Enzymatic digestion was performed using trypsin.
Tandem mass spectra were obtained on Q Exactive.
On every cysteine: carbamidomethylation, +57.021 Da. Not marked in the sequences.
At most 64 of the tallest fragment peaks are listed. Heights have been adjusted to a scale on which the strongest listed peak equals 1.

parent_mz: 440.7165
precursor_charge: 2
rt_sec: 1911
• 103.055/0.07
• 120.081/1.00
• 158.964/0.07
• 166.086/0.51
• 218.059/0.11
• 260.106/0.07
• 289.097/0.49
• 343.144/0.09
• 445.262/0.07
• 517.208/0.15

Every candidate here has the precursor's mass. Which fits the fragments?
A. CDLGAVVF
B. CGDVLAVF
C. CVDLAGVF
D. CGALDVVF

Chosen: D (CGALDVVF).

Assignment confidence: 99%
Fragment matches:
mz,ion
120.081,imm. F
166.086,y1
289.097,b3
517.208,b5
218.059,b2